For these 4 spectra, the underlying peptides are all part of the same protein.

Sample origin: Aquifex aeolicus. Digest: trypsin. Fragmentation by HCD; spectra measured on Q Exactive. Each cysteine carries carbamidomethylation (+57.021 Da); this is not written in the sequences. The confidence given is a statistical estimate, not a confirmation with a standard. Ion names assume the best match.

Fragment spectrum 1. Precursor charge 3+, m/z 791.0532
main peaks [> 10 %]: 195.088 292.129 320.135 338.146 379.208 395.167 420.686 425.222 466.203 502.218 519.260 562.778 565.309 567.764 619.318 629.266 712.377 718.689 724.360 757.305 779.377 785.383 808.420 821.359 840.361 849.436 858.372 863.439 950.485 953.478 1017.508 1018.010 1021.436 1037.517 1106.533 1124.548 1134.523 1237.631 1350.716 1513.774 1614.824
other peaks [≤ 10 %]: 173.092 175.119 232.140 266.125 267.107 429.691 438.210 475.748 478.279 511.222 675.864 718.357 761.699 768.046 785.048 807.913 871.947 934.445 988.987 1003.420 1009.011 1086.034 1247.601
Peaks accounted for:
m/z 175.119: y1 +R
m/z 232.140: y2 +G
m/z 379.208: y3 +F
m/z 478.279: y4 +V
m/z 565.309: y5 +S
m/z 712.377: y6 +F
m/z 849.436: y7 +H
m/z 425.222: y7 2+
m/z 950.485: y8 +T
m/z 475.748: y8 2+
m/z 1037.517: y9 +S
m/z 519.260: y9 2+
m/z 1124.548: y10 +S
m/z 562.778: y10 2+
m/z 1237.631: y11 +L
m/z 619.318: y11 2+
m/z 1350.716: y12 +L
m/z 675.864: y12 2+
m/z 1513.774: y13 +Y
m/z 1614.824: y14 +T
m/z 807.913: y14 2+
m/z 871.947: y15 2+ +Q
m/z 953.478: y16 2+ +Y
m/z 988.987: y17 2+ +A
m/z 1017.508: y18 2+ +G
m/z 1086.034: y19 2+ +H
m/z 724.360: y19 3+
m/z 338.146: b3 +AEH
m/z 395.167: b4 +G
m/z 466.203: b5 +A
m/z 629.266: b6 +Y
m/z 858.372: b8 +QT
m/z 429.691: b8 2+
m/z 1021.436: b9 +Y
m/z 511.222: b9 2+
m/z 1134.523: b10 +L
m/z 567.764: b10 2+
m/z 1247.601: b11 +L
m/z 1106.533: y10-H2O
m/z 863.439: y15-NH3 2+
m/z 320.135: b3-H2O
m/z 840.361: b8-H2O
m/z 420.686: b8-H2O 2+
m/z 1003.420: b9-H2O
m/z 502.218: b9-H2O 2+
m/z 173.092: a2
m/z 438.210: a5
m/z 785.048: p-H2O 3+
m/z 785.383: p-NH3 3+
m/z 195.088: internal-HG
m/z 266.125: internal-HGA
m/z 267.107: internal-EH
m/z 292.129: internal-YQ
m/z 808.420: y14 2+ isotope
m/z 1018.010: y18 2+ isotope
Peptide candidates: {"AEHGAYQTYLLSSTHFSVFGR": "99%"}

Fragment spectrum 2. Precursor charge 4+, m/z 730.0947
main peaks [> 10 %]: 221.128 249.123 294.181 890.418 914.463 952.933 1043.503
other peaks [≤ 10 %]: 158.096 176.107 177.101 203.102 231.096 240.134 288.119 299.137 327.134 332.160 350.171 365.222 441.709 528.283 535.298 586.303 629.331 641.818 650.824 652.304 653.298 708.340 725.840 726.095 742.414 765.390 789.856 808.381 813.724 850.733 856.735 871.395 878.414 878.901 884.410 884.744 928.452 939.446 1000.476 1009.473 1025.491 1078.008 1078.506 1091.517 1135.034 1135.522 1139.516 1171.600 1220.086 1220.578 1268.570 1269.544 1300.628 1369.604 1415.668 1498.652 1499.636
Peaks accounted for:
m/z 294.181: y2 +FK
m/z 365.222: y3 +A
m/z 528.283: y4 +Y
m/z 629.331: y5 +T
m/z 742.414: y6 +I
m/z 914.463: y8 +GD
m/z 1043.503: y9 +E
m/z 1171.600: y10 +K
m/z 586.303: y10 2+
m/z 1300.628: y11 +E
m/z 650.824: y11 2+
m/z 1415.668: y12 +D
m/z 708.340: y12 2+
m/z 871.395: y14 2+ +YY
m/z 952.933: y15 2+ +Y
m/z 1009.473: y16 2+ +I
m/z 1078.008: y17 2+ +H
m/z 1135.034: y18 2+ +N
m/z 1220.086: y20 2+ +GL
m/z 813.724: y20 3+
m/z 856.735: y21 3+ +E
m/z 890.418: y22 3+ +T
m/z 939.446: y23 3+ +F
m/z 249.123: b2 +TF
m/z 350.171: b3 +T
m/z 1025.491: y9-H2O
m/z 641.818: y11-H2O 2+
m/z 1000.476: y16-H2O 2+
m/z 332.160: b3-H2O
m/z 441.709: b8-H2O 2+
m/z 1268.570: b21-NH3 2+
m/z 221.128: a2
m/z 725.840: p-NH3 4+
m/z 203.102: internal-TE-CO
m/z 231.096: internal-TE
m/z 288.119: internal-TEG
m/z 299.137: internal-YY-CO
m/z 327.134: internal-YY
m/z 726.095: p-NH3 4+ isotope
m/z 1078.506: y17 2+ isotope
m/z 1220.578: y20 2+ isotope
Peptide candidates: {"TFTEGLNHIYYYDEKEGDITYAFK": "99%"}

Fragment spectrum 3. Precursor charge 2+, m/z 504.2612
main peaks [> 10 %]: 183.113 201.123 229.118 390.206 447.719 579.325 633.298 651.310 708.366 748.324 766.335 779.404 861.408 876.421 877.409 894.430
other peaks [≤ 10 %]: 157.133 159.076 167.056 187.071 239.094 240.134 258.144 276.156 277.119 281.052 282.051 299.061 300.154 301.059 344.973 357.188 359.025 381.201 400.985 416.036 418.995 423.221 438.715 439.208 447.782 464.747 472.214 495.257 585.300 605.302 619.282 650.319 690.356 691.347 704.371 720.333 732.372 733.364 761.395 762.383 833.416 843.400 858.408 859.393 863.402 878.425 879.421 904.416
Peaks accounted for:
m/z 276.156: y2 +EK
m/z 423.221: y3 +F
m/z 579.325: y4 +R
m/z 708.366: y5 +E
m/z 779.404: y6 +A
m/z 390.206: y6 2+
m/z 894.430: y7 +D
m/z 447.719: y7 2+
m/z 229.118: b2 +LD
m/z 300.154: b3 +A
m/z 585.300: b5 +ER
m/z 732.372: b6 +F
m/z 861.408: b7 +E
m/z 258.144: y2-H2O
m/z 690.356: y5-H2O
m/z 691.347: y5-NH3
m/z 761.395: y6-H2O
m/z 762.383: y6-NH3
m/z 381.201: y6-H2O 2+
m/z 876.421: y7-H2O
m/z 877.409: y7-NH3
m/z 438.715: y7-H2O 2+
m/z 439.208: y7-NH3 2+
m/z 843.400: b7-H2O
m/z 201.123: a2
m/z 704.371: a6
m/z 833.416: a7
m/z 495.257: p-H2O 2+
m/z 159.076: internal-DA-CO
m/z 187.071: internal-DA
m/z 277.119: internal-FE
m/z 357.188: internal-AER
m/z 472.214: internal-DAER
Peptide candidates: {"LDAERFEK": "99%"}

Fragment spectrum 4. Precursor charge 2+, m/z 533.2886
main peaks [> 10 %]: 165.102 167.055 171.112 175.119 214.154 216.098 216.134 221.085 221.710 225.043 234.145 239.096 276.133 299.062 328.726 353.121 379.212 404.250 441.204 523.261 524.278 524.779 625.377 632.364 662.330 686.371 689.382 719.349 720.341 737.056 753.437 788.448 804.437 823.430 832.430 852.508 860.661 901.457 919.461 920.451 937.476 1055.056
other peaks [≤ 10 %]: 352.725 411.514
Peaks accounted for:
m/z 234.145: y2 +SK
m/z 404.250: y4 +GI
m/z 632.364: y6 +VE
m/z 662.330: b5
m/z 719.349: b6 +G
m/z 832.430: b7 +I
m/z 919.461: b8 +S
m/z 216.134: y2-H2O
m/z 901.457: b8-H2O
m/z 804.437: a7
m/z 524.278: p-H2O 2+
m/z 524.779: p-NH3 2+
Peptide candidates: {"NYRVEGISK": "99%"}

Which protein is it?
Uncharacterized protein aq_545 (aq_545, O66822).

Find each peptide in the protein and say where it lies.
NYRVEGISK (15-23), LDAERFEK (103-110), AEHGAYQTYLLSSTHFSVFGR (202-222), TFTEGLNHIYYYDEKEGDITYAFK (237-260).

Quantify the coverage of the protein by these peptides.
The protein has 399 residues and they cover 62 of them (16%).